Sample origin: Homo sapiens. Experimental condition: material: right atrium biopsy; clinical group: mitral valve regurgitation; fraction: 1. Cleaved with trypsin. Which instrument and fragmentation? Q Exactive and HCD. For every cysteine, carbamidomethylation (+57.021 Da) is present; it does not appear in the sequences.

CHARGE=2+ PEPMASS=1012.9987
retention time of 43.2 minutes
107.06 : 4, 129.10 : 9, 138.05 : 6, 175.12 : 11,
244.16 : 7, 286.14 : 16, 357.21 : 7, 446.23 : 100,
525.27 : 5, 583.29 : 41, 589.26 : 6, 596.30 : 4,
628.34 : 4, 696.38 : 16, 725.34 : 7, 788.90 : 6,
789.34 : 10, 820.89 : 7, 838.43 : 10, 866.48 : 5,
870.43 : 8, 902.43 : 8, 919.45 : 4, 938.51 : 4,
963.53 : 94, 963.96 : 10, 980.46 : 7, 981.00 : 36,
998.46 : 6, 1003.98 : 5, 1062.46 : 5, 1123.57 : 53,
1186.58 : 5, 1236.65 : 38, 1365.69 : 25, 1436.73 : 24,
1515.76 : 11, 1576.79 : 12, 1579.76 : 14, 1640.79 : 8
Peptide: LGDVGM[+15.9949]AELCPGLLHPSSR
Conf.: 99%
PTMs: oxidation on M6; Molecular formula: C85H141N25O28S2; Mass error: +0.5 ppm; Explained intensity: 89%; Backbone bonds with an ion: 12 of 18; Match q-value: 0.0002
Marked peaks:
mz,ion
446.23,y4
963.53,y9
1123.57,y10
583.29,y5
1236.65,y11
981.00,parent-64(2+)
1365.69,y12
1436.73,y13
286.14,b3
696.38,y6
1579.76,b15
1576.79,y15-64
1515.76,b15-64
175.12,y1
838.43,y16-64(2+)
789.34,b8
902.43,b9
1640.79,y15
870.43,y16(2+)
820.89,y15(2+)
725.34,b8-64
788.90,y15-64(2+)
998.46,b10-64
589.26,b6
1062.46,b10
866.48,y8
525.27,b6-64
596.30,b7-64